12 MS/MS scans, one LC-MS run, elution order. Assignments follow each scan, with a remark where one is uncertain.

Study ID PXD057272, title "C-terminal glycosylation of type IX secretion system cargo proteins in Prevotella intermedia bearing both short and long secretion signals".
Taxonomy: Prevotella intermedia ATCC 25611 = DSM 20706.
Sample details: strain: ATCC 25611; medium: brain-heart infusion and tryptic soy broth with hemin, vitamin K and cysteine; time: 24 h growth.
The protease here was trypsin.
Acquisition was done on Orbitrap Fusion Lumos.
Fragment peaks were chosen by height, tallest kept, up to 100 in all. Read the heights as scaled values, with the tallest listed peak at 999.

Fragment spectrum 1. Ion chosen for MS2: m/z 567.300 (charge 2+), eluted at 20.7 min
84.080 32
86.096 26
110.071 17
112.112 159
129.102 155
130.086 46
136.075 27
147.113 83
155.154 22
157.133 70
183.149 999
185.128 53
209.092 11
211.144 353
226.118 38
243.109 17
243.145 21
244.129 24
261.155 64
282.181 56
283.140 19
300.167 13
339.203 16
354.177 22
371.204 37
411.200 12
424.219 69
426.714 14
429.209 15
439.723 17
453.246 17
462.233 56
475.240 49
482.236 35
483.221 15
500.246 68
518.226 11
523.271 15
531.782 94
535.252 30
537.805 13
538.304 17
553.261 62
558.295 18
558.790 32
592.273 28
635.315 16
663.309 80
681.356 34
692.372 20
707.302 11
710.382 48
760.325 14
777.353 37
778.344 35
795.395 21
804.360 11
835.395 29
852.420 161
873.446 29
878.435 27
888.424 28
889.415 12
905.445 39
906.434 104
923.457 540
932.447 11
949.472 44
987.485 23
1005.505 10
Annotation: [(147.113, "y1+ +K"), (261.155, "y2+ +N"), (424.219, "y3+ +Y"), (553.261, "y4+ +E"), (681.356, "y5+ +K"), (795.395, "y6+ +N"), (852.420, "y7+ +G"), (426.714, "y7++"), (923.457, "y8+ +A"), (462.233, "y8++"), (211.144, "b2+ +[Delta:H(2)C(2)]-AL"), (282.181, "b3+ +A"), (339.203, "b4+ +G"), (453.246, "b5+ +N"), (710.382, "b7+ +KE"), (873.446, "b8+ +Y"), (987.485, "b9+ +N"), (129.102, "y1-H2O+"), (130.086, "y1-NH3+"), (243.145, "y2-H2O+"), (244.129, "y2-NH3+"), (535.252, "y4-H2O+"), (835.395, "y7-NH3+"), (905.445, "y8-H2O+"), (906.434, "y8-NH3+"), (692.372, "b7-H2O+"), (183.149, "a2+"), (558.295, "p-H2O++"), (558.790, "p-NH3++"), (157.133, "internal LA-CO"), (185.128, "internal LA"), (243.109, "internal AGN"), (300.167, "internal GNK"), (371.204, "internal AGNK"), (429.209, "internal GNKE"), (84.080, "imm. K-NH3"), (86.096, "imm. L/I"), (136.075, "imm. Y")]
Peptide matches: {"[Delta:H(2)C(2)]-ALAGNKEYNK": "long shot"}

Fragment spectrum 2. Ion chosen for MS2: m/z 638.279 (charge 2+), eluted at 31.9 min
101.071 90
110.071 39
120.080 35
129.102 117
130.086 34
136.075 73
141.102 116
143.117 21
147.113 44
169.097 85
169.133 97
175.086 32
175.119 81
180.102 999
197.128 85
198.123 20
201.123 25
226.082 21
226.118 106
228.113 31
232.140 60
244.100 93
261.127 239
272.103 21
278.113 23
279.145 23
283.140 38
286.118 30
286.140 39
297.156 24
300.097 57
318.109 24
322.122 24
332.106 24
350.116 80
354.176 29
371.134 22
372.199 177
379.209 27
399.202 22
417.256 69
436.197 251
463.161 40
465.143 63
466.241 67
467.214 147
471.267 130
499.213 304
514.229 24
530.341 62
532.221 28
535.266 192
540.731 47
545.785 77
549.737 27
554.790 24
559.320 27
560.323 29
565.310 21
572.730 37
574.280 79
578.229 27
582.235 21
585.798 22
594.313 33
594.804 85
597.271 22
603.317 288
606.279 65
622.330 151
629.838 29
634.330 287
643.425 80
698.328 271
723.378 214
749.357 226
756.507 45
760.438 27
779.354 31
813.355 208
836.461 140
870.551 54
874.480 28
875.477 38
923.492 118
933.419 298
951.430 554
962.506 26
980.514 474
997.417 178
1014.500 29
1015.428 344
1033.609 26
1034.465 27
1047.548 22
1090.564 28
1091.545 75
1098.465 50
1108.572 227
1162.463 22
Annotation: [(175.119, "y1+ +R"), (232.140, "y2+ +G"), (436.197, "y4+ +GM[Oxidation]"), (535.266, "y5+ +V"), (698.328, "y6+ +Y"), (813.355, "y7+ +D"), (1162.463, "y9+ +MW[Dioxidation]"), (578.229, "b4+"), (372.199, "y4-CH4SO+"), (471.267, "y5-CH4SO+"), (634.330, "y6-CH4SO+"), (749.357, "y7-CH4SO+"), (1098.465, "y9-CH4SO+"), (572.730, "y9-H2O++"), (606.279, "p-CH4SO++"), (136.075, "imm. Y")]
Peptide matches: {"IMW[Dioxidation]DYVGM[Oxidation]GR": "long shot", "IM[Dioxidation]WDYVGM[Oxidation]GR": "long shot"}
The peaks do not settle the modification site.

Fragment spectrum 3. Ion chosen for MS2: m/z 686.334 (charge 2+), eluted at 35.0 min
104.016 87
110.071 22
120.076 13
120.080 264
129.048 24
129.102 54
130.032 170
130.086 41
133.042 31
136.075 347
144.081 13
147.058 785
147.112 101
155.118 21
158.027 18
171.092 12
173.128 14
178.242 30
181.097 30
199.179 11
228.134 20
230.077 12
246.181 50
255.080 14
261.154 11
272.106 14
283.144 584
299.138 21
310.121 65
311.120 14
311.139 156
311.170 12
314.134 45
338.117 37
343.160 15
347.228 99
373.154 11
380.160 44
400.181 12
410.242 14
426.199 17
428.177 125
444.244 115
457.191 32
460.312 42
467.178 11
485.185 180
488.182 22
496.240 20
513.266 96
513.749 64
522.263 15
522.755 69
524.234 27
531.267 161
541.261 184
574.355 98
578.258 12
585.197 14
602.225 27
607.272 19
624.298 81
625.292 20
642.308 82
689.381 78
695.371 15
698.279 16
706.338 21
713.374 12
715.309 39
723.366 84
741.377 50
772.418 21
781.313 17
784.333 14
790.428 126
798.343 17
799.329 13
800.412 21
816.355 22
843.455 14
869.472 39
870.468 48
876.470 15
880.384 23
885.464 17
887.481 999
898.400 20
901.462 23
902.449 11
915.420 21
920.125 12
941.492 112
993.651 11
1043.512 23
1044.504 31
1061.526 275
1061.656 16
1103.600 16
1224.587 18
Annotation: [(147.112, "y1+ +K"), (246.181, "y2+ +V"), (347.228, "y3+ +T"), (460.312, "y4+ +I"), (574.355, "y5+ +N"), (689.381, "y6+ +D"), (790.428, "y7+ +T"), (887.481, "y8+ +P"), (444.244, "y8++"), (1061.526, "y9+ +C[Propionamide]"), (531.267, "y9++"), (1224.587, "y10+ +Y"), (311.139, "b2+ +FY"), (485.185, "b3+ +C[Propionamide]"), (129.102, "y1-H2O+"), (130.086, "y1-NH3+"), (772.418, "y7-H2O+"), (869.472, "y8-H2O+"), (1043.512, "y9-H2O+"), (1044.504, "y9-NH3+"), (522.263, "y9-H2O++"), (522.755, "y9-NH3++"), (467.178, "b3-H2O+"), (283.144, "a2+"), (457.191, "a3+"), (228.134, "internal NI"), (230.077, "internal DN"), (272.106, "internal C[Propionamide]P"), (310.121, "internal YC[Propionamide]-CO"), (314.134, "internal PTD"), (338.117, "internal YC[Propionamide]"), (343.160, "internal DNI"), (373.154, "internal C[Propionamide]PT"), (428.177, "internal PTDN"), (488.182, "internal C[Propionamide]PTD"), (541.261, "internal PTDNI"), (642.308, "internal PTDNIT"), (120.080, "imm. F"), (136.075, "imm. Y")]
Peptide matches: {"FYC[Propionamide]PTDNITVK": "very likely"}
Modified residues: propionamide on C3 | Theoretical neutral mass: 1370.6540 Da

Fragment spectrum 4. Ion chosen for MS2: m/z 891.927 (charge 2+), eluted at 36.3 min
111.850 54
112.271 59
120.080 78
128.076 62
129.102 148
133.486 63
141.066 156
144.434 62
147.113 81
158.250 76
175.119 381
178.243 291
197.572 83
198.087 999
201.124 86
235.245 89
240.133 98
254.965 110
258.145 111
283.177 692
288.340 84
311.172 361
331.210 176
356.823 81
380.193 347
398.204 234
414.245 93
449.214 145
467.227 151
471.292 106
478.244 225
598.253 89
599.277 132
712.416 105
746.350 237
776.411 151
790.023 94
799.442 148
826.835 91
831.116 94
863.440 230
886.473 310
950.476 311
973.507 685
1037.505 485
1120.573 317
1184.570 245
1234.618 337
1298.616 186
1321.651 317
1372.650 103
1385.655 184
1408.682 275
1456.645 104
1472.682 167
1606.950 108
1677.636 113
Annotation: [(175.119, "y1+ +R"), (331.210, "y3+ +GV"), (478.244, "y4+ +M[Oxidation]"), (776.411, "y7+ +NAI"), (863.440, "y8+ +S"), (950.476, "y9+ +S"), (1037.505, "y10+ +S"), (1184.570, "y11+ +F"), (1298.616, "y12+ +N"), (1385.655, "y13+ +S"), (1472.682, "y14+ +S"), (141.066, "b2+ +[Delta:H(2)C(2)]-GG"), (198.087, "b3+ +G"), (311.172, "b4+ +L"), (398.204, "b5+ +S"), (599.277, "b7+ +SN"), (746.350, "b8+ +F"), (414.245, "y4-CH4SO+"), (799.442, "y8-CH4SO+"), (886.473, "y9-CH4SO+"), (973.507, "y10-CH4SO+"), (1120.573, "y11-CH4SO+"), (1234.618, "y12-CH4SO+"), (1321.651, "y13-CH4SO+"), (1408.682, "y14-CH4SO+"), (380.193, "b5-H2O+"), (467.227, "b6-H2O+"), (283.177, "a4+"), (201.124, "internal LS"), (240.133, "internal GLS-H2O"), (258.145, "internal GLS"), (120.080, "imm. F")]
Peptide matches: {"[Delta:H(2)C(2)]-GGGLSSNFSSSNAIM[Oxidation]GVR": "very likely"}
Modified residues: an acetaldehyde adduct on the N-terminus and oxidation on M15 | Theoretical neutral mass: 1781.8366 Da

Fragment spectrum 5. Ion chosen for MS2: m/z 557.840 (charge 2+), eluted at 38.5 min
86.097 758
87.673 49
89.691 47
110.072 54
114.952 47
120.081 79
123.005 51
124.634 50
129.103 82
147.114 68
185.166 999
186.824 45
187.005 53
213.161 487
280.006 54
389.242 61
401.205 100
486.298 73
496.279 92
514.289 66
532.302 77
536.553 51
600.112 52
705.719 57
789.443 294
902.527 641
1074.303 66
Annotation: [(147.114, "y1+ +K"), (389.242, "y3+ +IE"), (532.302, "y4+ +E[Methyl]"), (789.443, "y7+ +GTV"), (902.527, "y8+ +L"), (213.161, "b2+ +IV"), (129.103, "y1-H2O+"), (514.289, "y4-H2O+"), (185.166, "a2+"), (401.205, "internal GTVE[Methyl]"), (86.097, "imm. L/I")]
Peptide matches: {"IVLGTVE[Methyl]IEK": "very likely", "IVLGTVEIE[Methyl]K": "long shot"}
The peaks do not settle the modification site.
Modified residues: methylation on E7 | Theoretical neutral mass: 1113.6645 Da

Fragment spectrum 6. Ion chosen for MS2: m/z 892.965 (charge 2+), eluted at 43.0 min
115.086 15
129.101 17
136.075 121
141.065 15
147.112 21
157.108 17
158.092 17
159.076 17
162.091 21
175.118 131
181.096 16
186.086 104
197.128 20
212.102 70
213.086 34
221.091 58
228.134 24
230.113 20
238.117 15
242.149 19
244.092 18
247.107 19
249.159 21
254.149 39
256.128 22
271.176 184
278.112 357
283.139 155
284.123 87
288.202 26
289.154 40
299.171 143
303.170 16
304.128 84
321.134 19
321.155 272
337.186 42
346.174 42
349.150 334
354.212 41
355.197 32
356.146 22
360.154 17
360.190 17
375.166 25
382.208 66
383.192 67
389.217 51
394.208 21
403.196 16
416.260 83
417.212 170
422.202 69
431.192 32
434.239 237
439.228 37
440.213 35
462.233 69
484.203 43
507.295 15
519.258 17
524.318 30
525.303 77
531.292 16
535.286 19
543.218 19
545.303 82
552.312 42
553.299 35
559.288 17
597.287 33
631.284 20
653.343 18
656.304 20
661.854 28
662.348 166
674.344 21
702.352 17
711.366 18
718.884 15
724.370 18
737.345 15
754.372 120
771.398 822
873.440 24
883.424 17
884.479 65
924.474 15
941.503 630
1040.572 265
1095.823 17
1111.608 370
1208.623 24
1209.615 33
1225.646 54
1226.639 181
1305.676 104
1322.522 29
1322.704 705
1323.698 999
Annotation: [(175.118, "y1+ +R"), (288.202, "y2+ +L"), (416.260, "y3+ +Q"), (545.303, "y4+ +E"), (674.344, "y5+ +E"), (771.398, "y6+ +P"), (884.479, "y7+ +I"), (941.503, "y8+ +G"), (1040.572, "y9+ +V"), (1111.608, "y10+ +A"), (1226.639, "y11+ +N[Deamidated]"), (1323.698, "y12+ +P"), (662.348, "y12++"), (718.884, "y13++ +L"), (221.091, "b2+ +YG"), (278.112, "b3+ +G"), (349.150, "b4+ +A"), (462.233, "b5+ +L"), (559.288, "b6+ +P"), (157.108, "y1-H2O+"), (158.092, "y1-NH3+"), (271.176, "y2-NH3+"), (754.372, "y6-NH3+"), (924.474, "y8-NH3+"), (1208.623, "y11-H2O+"), (1209.615, "y11-NH3+"), (1305.676, "y12-H2O+"), (653.343, "y12-H2O++"), (656.304, "b7-H2O+"), (883.424, "b10-H2O+"), (321.155, "a4+"), (434.239, "a5+"), (531.292, "a6+"), (186.086, "internal GGA"), (213.086, "internal PN[Deamidated]"), (228.134, "internal AVG"), (242.149, "internal QL"), (284.123, "internal PN[Deamidated]A"), (299.171, "internal GGAL"), (356.146, "internal PEE"), (383.192, "internal PN[Deamidated]AV"), (440.213, "internal PN[Deamidated]AVG"), (484.203, "internal PEEQ"), (553.299, "internal PN[Deamidated]AVGI"), (597.287, "internal PEEQL"), (136.075, "imm. Y")]
Peptide matches: {"YGGALPN[Deamidated]AVGIPEEQLR": "near certain"}
Modified residues: deamidation on N7 | Theoretical neutral mass: 1783.9105 Da | Organism: Prevotella intermedia

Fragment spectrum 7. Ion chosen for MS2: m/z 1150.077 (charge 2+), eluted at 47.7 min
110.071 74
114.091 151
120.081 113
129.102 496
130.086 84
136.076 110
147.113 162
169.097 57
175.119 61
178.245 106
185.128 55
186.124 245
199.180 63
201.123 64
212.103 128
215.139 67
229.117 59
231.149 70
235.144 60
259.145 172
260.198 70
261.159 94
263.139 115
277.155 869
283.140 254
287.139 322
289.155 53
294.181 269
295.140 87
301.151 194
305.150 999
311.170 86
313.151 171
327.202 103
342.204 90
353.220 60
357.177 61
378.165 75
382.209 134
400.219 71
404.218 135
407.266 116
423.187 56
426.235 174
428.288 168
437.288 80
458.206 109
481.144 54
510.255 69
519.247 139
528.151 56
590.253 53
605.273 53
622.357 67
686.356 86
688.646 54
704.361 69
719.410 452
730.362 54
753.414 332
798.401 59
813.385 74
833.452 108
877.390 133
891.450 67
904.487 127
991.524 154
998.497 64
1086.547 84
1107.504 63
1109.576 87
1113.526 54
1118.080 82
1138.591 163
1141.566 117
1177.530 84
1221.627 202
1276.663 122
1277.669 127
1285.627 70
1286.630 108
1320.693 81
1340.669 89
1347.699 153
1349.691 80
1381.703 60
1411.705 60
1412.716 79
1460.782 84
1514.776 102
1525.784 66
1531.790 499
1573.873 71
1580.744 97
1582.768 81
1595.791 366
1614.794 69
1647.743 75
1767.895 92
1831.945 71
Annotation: [(147.113, "y1+ +K"), (294.181, "y2+ +F"), (407.266, "y3+ +I"), (622.357, "y5+ +SQ"), (719.410, "y6+ +P"), (833.452, "y7+ +N"), (904.487, "y8+ +A"), (991.524, "y9+ +S"), (1138.591, "y10+ +F"), (1285.627, "y11+ +M[Oxidation]"), (1595.791, "y14+ +PNV"), (798.401, "y14++"), (305.150, "b2+ +[Acetyl]-VY"), (404.218, "b3+ +V"), (519.247, "b4+ +D"), (704.361, "b6+ +GK"), (1580.744, "b14+"), (129.102, "y1-H2O+"), (130.086, "y1-NH3+"), (1221.627, "y11-CH4SO+"), (1320.693, "y12-CH4SO+"), (1531.790, "y14-CH4SO+"), (1831.945, "y17-CH4SO+"), (287.139, "b2-H2O+"), (686.356, "b6-H2O+"), (114.091, "a1+"), (277.155, "a2+"), (1118.080, "p-CH4SO++"), (1141.566, "p-NH3++"), (186.124, "internal GK"), (212.103, "internal PN"), (235.144, "internal YV-CO"), (261.159, "internal IF"), (263.139, "internal YV"), (283.140, "internal ANP"), (295.140, "internal PSQ-H2O"), (301.151, "internal DGK"), (311.170, "internal PNV"), (313.151, "internal PSQ"), (378.165, "internal YVD"), (400.219, "internal VDGK"), (426.235, "internal PSQI"), (458.206, "internal PNVM[Oxidation]"), (605.273, "internal PNVM[Oxidation]F"), (120.081, "imm. F"), (136.076, "imm. Y"), (1286.630, "y11+ isotope")]
Peptide matches: {"[Acetyl]-VYVDGKPNVM[Oxidation]FSANPSQIFK": "very likely"}
Modified residues: acetylation on the N-terminus and oxidation on M10 | Theoretical neutral mass: 2298.1355 Da

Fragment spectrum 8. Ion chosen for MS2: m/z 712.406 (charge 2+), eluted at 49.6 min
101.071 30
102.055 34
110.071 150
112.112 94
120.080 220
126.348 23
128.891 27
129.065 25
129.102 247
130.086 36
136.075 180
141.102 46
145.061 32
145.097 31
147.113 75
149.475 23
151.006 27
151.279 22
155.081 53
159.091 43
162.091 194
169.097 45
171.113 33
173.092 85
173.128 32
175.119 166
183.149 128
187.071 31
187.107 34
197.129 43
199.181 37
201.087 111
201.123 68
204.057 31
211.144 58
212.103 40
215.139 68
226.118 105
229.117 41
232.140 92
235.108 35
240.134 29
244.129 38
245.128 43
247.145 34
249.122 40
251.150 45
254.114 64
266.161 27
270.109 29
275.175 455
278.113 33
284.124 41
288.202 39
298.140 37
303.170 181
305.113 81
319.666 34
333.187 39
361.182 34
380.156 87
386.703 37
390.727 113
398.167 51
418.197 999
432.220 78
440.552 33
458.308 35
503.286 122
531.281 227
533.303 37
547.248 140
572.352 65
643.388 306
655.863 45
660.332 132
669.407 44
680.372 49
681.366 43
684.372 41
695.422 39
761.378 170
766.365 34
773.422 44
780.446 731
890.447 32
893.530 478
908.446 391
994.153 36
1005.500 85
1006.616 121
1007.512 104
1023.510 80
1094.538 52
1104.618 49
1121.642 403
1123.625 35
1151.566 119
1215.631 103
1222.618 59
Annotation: [(175.119, "y1+ +R"), (288.202, "y2+ +I"), (458.308, "y4+ +GI"), (572.352, "y5+ +N"), (643.388, "y6+ +A"), (780.446, "y7+ +H"), (390.727, "y7++"), (893.530, "y8+ +L"), (1006.616, "y9+ +I"), (1121.642, "y10+ +D"), (303.170, "b2+ +[Delta:H(2)C(2)]-IY"), (418.197, "b3+ +D"), (531.281, "b4+ +I"), (1104.618, "y10-NH3+"), (112.112, "a1+"), (275.175, "a2+"), (503.286, "a4+"), (171.113, "internal GI"), (201.123, "internal DI-CO"), (229.117, "internal DI"), (251.150, "internal LH"), (110.071, "imm. H"), (136.075, "imm. Y")]
Peptide matches: {"[Delta:H(2)C(2)]-IYDILHANGIIR": "toss-up"}

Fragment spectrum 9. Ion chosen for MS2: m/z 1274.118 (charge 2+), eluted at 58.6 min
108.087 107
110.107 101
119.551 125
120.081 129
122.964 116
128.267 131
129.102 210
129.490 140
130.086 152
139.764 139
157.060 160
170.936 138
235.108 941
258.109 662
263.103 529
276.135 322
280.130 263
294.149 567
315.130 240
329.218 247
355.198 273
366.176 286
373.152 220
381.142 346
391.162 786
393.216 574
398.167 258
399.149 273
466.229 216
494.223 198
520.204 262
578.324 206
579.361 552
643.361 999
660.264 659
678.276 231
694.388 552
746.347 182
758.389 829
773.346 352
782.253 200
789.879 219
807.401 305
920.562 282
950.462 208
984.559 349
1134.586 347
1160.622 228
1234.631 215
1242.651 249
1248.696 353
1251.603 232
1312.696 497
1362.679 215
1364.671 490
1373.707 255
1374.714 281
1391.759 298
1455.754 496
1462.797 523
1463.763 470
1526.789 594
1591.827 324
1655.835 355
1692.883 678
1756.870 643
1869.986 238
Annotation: [(294.149, "y2+ +M[Oxidation]K"), (393.216, "y3+ +V"), (643.361, "y5+ +HI"), (758.389, "y6+ +D"), (984.559, "y8+ +LI"), (1312.696, "y11+ +AQE"), (1455.754, "y12+ +E[Methyl]"), (1526.789, "y13+ +A"), (1655.835, "y14+ +E"), (1756.870, "y15+ +T"), (263.103, "b2+ +DF"), (391.162, "b3+ +Q"), (520.204, "b4+ +E"), (678.276, "b6+ +GT"), (129.102, "y1-H2O+"), (130.086, "y1-NH3+"), (329.218, "y3-CH4SO+"), (579.361, "y5-CH4SO+"), (694.388, "y6-CH4SO+"), (920.562, "y8-CH4SO+"), (1248.696, "y11-CH4SO+"), (1391.759, "y12-CH4SO+"), (1462.797, "y13-CH4SO+"), (1591.827, "y14-CH4SO+"), (1692.883, "y15-CH4SO+"), (373.152, "b3-H2O+"), (660.264, "b6-H2O+"), (773.346, "b7-H2O+"), (235.108, "a2+"), (258.109, "internal QE"), (276.135, "internal FQ"), (315.130, "internal QEG"), (366.176, "internal IDH"), (120.081, "imm. F")]
Peptide matches: {"DFQEGTLTEAE[Methyl]AQELIDHIVM[Oxidation]K": "very likely"}
Modified residues: methylation on E11 and oxidation on M21 | Theoretical neutral mass: 2546.2210 Da

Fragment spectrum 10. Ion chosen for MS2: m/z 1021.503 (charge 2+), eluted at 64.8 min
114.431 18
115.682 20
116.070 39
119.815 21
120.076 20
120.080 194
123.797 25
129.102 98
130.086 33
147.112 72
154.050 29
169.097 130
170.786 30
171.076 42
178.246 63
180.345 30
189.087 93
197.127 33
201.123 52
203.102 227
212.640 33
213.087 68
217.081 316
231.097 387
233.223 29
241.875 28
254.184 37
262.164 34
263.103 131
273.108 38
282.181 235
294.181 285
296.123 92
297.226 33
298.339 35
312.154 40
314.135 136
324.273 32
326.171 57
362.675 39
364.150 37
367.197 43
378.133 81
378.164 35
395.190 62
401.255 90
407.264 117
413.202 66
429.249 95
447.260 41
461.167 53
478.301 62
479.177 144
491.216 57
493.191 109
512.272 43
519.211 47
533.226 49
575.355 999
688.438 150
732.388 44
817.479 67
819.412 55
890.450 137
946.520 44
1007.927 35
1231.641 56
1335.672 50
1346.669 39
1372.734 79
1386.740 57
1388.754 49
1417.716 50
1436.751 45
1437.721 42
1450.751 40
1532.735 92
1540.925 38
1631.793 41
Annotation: [(147.112, "y1+ +K"), (294.181, "y2+ +F"), (407.264, "y3+ +L"), (478.301, "y4+ +A"), (575.355, "y5+ +P"), (688.438, "y6+ +I"), (817.479, "y7+ +E"), (946.520, "y8+ +E"), (1335.672, "y11+ +EM[Oxidation]L"), (231.097, "b2+ +SE[Methyl]"), (378.164, "b3+ +F"), (493.191, "b4+ +D"), (129.102, "y1-H2O+"), (130.086, "y1-NH3+"), (1372.734, "y12-CH4SO+"), (213.087, "b2-H2O+"), (203.102, "a2+"), (169.097, "internal PA"), (263.103, "internal FD"), (282.181, "internal IPA"), (378.133, "internal TEM[Oxidation]"), (429.249, "internal PALF"), (491.216, "internal ITEM[Oxidation]"), (519.211, "internal EM[Oxidation]LE"), (120.080, "imm. F")]
Peptide matches: {"SE[Methyl]FDITEM[Oxidation]LEEIPALFK": "likely", "SEFDITE[Methyl]M[Oxidation]LEEIPALFK": "long shot"}
The peaks do not settle the modification site.

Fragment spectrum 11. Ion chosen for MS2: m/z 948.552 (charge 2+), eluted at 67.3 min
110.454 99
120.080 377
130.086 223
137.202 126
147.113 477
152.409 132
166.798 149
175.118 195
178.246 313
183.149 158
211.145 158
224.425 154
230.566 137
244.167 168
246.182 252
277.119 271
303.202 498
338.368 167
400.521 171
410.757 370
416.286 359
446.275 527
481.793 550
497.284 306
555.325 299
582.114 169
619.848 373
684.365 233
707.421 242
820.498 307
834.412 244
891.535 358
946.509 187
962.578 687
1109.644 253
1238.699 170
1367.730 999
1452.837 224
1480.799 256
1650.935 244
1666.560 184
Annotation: none made
Peptide matches: no peptide assigned

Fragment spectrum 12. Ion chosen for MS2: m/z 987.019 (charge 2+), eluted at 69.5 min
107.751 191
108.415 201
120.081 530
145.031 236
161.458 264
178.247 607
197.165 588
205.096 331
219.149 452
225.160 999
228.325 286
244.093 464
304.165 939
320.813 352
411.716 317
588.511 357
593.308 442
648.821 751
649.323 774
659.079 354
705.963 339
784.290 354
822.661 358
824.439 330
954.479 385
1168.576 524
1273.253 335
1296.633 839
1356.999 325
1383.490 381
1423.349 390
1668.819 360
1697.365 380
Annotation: [(205.096, "y1+ +W"), (304.165, "y2+ +V"), (225.160, "b2+ +[Delta:H(2)C(2)]-VV"), (954.479, "b8+"), (1168.576, "b10+ +VD"), (1296.633, "b11+ +Q"), (648.821, "b11++"), (197.165, "a2+"), (120.081, "imm. F"), (649.323, "b11++ isotope")]
Peptide matches: {"[Delta:H(2)C(2)]-VVIKDEEDVDQILFVW": "long shot"}